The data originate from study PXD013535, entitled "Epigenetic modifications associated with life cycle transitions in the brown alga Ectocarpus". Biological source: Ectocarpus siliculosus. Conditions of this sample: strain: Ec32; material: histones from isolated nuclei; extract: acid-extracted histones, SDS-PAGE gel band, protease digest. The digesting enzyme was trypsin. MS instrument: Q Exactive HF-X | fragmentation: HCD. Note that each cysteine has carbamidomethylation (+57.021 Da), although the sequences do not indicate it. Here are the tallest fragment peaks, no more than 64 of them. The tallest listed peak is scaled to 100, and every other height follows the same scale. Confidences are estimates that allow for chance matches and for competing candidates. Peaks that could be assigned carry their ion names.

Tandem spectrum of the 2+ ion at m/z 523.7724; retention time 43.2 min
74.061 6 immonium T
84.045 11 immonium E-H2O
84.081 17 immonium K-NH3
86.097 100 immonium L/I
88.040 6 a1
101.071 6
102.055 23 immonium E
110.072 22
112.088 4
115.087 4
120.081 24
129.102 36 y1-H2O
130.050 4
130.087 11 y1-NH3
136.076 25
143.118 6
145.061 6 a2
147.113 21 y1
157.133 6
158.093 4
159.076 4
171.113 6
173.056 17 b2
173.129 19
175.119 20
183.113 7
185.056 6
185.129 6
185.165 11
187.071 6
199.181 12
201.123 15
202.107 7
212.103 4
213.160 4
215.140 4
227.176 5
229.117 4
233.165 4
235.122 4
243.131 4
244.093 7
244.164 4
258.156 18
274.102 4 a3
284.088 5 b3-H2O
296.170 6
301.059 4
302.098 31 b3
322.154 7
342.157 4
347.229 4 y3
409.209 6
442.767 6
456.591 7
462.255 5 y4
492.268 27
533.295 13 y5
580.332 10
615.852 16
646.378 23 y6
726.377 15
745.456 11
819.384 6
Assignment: DGEVLADTVK [0.99]
Mods: none
Formula: C44H75N11O18
Precursor mass error: +1.0 ppm
Bond coverage: 7 of 9
Protein: Dihydroorotase, mitochondrial (Esi_0021_0103, D7FQY0)
Species: Ectocarpus siliculosus
Observed mass: 1045.530 Da